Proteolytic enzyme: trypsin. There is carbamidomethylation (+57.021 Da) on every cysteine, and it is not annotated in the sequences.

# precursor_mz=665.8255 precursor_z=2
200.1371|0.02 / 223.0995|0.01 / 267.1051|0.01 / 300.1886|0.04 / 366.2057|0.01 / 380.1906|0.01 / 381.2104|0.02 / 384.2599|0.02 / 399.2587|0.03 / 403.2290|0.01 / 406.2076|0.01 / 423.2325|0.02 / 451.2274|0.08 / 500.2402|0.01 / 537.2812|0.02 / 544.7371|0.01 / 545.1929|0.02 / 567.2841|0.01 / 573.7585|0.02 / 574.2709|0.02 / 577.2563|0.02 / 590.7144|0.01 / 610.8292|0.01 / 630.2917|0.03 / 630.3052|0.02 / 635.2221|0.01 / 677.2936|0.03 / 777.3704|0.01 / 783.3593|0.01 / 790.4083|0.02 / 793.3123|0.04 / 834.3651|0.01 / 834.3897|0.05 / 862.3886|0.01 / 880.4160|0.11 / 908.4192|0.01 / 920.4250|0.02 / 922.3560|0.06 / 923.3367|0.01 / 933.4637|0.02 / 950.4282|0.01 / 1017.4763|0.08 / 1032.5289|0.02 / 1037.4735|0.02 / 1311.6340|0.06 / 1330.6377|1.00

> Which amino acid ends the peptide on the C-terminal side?
K, that is, lysine.

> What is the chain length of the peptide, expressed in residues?
Residues: 11.

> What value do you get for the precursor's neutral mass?
Take the m/z, subtract 1.00728, multiply what remains by 2, and you get 1329.636 Da.

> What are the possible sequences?
ALEHPSEWSFK
Conf.: 99%

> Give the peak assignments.
y3 381.2104
a4 423.2325
b4 451.2274
y8-H2O++ 500.2402
y4 567.2841
y9++ 573.7585
y10++ 630.3052
y6 783.3593
y7-H2O 862.3886
y7 880.4160
b8 950.4282
y8 1017.4763
b9 1037.4735
precursor 1330.6377

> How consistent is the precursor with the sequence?
theoretical_mz=665.8250; error=+0.8 ppm.